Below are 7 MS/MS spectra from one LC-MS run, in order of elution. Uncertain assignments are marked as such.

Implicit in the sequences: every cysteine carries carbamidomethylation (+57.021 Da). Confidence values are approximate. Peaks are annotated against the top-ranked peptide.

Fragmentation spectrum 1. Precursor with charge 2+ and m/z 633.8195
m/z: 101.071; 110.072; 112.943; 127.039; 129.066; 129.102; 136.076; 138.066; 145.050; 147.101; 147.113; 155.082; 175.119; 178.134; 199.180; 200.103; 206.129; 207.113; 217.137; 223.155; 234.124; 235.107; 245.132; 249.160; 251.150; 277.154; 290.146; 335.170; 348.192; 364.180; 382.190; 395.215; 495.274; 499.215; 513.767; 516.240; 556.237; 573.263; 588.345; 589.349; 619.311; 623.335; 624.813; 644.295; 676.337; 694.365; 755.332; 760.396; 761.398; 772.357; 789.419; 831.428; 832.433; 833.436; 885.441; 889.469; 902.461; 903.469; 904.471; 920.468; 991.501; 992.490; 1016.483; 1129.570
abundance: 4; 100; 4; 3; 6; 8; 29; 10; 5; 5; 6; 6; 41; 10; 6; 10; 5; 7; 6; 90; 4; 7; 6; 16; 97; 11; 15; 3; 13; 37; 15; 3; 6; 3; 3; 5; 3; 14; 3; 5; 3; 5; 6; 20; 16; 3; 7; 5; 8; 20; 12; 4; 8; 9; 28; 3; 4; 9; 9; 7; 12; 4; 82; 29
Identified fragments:
101.071: imm Q
110.072: imm H
129.066: int(AG)
155.082: int(GP)
175.119: y1
200.103: int(QA)
217.137: int(LM-CO)
223.155: a2
245.132: int(LM)
251.150: b2
290.146: y2
364.180: b3-H2O
382.190: b3
495.274: b4
499.215: y4-NH3
516.240: y4
556.237: y5-NH3
573.263: y5
623.335: b5
624.813: p-H2O^2
644.295: y6
694.365: b6
755.332: y7-NH3
772.357: y7
885.441: y8
1016.483: y9
1129.570: y10
Interpretation: HLMLQAGPEDR 99%

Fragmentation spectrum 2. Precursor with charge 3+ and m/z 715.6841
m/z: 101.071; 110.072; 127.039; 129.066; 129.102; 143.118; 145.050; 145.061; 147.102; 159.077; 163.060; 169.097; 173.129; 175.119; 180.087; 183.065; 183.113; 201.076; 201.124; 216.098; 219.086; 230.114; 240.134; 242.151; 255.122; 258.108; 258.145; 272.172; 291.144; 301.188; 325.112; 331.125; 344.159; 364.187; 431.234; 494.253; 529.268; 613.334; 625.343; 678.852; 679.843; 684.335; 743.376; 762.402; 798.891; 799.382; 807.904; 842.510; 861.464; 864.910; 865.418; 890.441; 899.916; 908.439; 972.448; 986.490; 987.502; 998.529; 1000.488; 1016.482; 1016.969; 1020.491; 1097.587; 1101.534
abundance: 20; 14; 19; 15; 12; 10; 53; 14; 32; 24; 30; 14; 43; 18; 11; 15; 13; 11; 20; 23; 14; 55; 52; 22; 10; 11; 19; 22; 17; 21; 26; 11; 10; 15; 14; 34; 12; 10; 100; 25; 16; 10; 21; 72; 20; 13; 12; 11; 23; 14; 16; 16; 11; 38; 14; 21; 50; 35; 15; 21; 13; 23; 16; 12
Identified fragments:
101.071: imm Q
110.072: imm H
129.066: int(GA)
145.061: int(SG)
159.077: int(AS)
173.129: a2
175.119: y1
183.113: b2-H2O
201.124: b2
216.098: int(SGA)
230.114: int(QE-CO)
240.134: b3-H2O
258.108: int(QE)
258.145: b3
272.172: y2
331.125: int(SDQ)
431.234: y7^2
613.334: y10^2
625.343: y5
678.852: y11^2
743.376: y12^2
762.402: y6
798.891: y13-NH3^2
861.464: y7
864.910: y14^2
865.418: y14^2+i
899.916: y15-NH3^2
908.439: y15^2
972.448: y17^2
998.529: y8
1097.587: y9
Interpretation: LSGASDQEMQVHVHPQQPR as its M+1 isotope 99%

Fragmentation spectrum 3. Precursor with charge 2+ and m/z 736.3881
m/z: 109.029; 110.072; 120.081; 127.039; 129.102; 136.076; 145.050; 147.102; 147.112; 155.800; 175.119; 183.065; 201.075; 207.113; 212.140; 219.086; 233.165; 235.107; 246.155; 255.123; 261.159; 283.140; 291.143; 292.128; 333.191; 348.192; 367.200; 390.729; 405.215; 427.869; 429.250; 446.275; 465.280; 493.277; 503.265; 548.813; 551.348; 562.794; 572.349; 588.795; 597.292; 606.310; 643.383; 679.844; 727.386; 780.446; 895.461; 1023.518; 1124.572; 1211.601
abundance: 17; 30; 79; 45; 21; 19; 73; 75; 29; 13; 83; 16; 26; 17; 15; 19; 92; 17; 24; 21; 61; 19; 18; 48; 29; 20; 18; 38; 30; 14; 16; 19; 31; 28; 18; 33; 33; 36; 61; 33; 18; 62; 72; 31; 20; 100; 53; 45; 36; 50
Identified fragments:
110.072: imm H
120.081: imm F
175.119: y1
207.113: int(FS-CO)
233.165: a2
235.107: int(FS)
246.155: y2
261.159: b2
348.192: b3
390.729: y8^2
503.265: y10-H2O^2
562.794: y11^2
572.349: y6
606.310: y12^2
643.383: y7
679.844: y13^2
727.386: p-H2O^2
780.446: y8
895.461: y9
1023.518: y10
1124.572: y11
1211.601: y12
Interpretation: IFSTQDHAAAAIAR 99%

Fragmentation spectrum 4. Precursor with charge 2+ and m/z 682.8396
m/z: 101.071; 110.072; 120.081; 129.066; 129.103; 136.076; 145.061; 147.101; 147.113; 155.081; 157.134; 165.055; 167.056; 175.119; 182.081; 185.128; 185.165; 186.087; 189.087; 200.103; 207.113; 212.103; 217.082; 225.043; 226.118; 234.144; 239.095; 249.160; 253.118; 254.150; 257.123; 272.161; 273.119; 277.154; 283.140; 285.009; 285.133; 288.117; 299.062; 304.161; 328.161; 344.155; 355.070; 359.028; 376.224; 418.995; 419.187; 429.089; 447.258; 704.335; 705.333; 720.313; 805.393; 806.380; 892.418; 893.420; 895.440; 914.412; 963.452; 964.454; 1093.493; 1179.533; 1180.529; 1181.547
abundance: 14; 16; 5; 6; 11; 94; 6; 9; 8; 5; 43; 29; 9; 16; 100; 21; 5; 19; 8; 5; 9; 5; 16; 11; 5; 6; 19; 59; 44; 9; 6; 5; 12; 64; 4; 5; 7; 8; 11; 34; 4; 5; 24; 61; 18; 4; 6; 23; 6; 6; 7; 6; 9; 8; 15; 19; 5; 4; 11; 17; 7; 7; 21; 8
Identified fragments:
157.134: a2
175.119: y1
185.128: b2
254.150: b3-H2O
272.161: b3
304.161: y2
419.187: y3
704.335: y5
705.333: y5+i
805.393: y6
892.418: y7
893.420: y7+i
963.452: y8
964.454: y8+i
1179.533: y10
1180.529: y10+i
Interpretation: ALSEASTWVDER as its M+1 isotope 90%

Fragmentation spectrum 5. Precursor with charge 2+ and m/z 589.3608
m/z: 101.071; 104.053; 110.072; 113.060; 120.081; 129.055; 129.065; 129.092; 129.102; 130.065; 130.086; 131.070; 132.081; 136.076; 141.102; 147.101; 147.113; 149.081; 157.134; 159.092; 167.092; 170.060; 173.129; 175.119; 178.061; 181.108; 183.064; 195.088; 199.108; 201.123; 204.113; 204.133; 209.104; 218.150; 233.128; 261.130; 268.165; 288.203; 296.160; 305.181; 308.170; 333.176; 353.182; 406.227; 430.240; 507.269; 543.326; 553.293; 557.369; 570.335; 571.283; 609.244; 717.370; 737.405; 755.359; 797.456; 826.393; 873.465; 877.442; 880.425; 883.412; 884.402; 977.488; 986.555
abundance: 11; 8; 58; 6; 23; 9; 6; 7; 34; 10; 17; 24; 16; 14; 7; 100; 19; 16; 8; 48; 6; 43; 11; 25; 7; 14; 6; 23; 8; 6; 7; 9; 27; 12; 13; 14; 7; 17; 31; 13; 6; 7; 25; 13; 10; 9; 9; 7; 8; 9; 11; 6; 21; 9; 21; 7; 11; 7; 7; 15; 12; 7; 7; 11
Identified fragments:
110.072: imm H
129.102: y1-H2O
130.086: y1-NH3
147.113: y1
181.108: a2
209.104: b2
507.269: b5
557.369: y5
Interpretation: HAIANLPTVLK as its M+1 isotope 60%

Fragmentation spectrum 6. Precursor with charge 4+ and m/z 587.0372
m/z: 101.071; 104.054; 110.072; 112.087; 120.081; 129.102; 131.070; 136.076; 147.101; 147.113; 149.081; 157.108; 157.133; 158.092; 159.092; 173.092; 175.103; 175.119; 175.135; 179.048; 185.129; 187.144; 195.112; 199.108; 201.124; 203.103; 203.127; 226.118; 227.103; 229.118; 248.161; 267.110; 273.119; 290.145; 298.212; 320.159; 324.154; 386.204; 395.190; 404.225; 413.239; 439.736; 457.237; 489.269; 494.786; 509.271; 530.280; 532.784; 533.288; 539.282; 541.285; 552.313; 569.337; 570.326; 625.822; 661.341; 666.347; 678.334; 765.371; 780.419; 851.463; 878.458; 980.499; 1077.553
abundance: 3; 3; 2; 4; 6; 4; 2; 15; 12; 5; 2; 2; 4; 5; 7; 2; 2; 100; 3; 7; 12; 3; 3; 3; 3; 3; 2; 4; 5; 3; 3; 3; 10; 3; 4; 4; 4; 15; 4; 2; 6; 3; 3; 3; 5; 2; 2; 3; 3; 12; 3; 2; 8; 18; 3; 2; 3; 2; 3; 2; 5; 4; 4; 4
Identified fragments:
101.071: imm Q
110.072: imm H
112.087: imm R-NH3
136.076: imm Y
157.108: y1-H2O
158.092: y1-NH3
159.092: imm W
175.119: y1
195.112: int(PP)
199.108: int(PE-CO)
201.124: int(LS)
227.103: int(PE)
267.110: b2
324.154: int(PPE)
395.190: int(PPEA)
404.225: y4
439.736: y8^2
489.269: y9^2
532.784: y10^2
533.288: y10^2+i
541.285: y5
625.822: y11^2
661.341: y12^2
678.334: y6
765.371: y7
878.458: y8
Interpretation: EHPPEAQAYAWSVLSHHSAAR as its M+1 isotope 99%

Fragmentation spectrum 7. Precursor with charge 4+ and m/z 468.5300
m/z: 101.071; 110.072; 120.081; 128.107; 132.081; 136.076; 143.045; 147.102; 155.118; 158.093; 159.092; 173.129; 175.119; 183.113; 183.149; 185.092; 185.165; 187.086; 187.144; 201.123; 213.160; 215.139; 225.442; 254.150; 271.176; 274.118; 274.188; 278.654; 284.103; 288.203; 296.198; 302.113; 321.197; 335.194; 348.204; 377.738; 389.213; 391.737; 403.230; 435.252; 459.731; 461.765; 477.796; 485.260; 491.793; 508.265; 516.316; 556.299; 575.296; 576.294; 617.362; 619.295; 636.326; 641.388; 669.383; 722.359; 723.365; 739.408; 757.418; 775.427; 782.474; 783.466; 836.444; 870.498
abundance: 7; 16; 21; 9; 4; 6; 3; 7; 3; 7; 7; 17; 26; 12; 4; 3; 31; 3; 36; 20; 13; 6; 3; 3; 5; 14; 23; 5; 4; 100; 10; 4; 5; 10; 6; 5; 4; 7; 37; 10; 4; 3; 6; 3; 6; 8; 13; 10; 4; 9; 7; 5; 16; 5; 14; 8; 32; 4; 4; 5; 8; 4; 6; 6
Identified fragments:
110.072: imm H
158.093: y1-NH3
173.129: a2
175.119: y1
183.113: b2-H2O
187.144: int(TL-CO)
201.123: b2
215.139: int(TL)
271.176: y2-NH3
288.203: y2
296.198: b3-H2O
348.204: int(PLH)
403.230: y3
435.252: b8^2
485.260: int(PLHH)
491.793: b9^2
516.316: y4
556.299: int(PLHHA)
617.362: y5
669.383: int(PLHHAL)
757.418: y7-H2O
775.427: y7
870.498: y8-H2O
Interpretation: VTLPLHHALIGTTLDIR as its M+1 isotope 99%

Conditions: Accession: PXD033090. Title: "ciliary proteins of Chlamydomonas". The material is from Chlamydomonas reinhardtii. Sample conditions: strain: 21gr (CC-1690, mt+); genotype: wild type; material: cilia. Proteolysis: trypsin. The peptide ions were fragmented by HCD; the mass spectrometer was Q Exactive HF.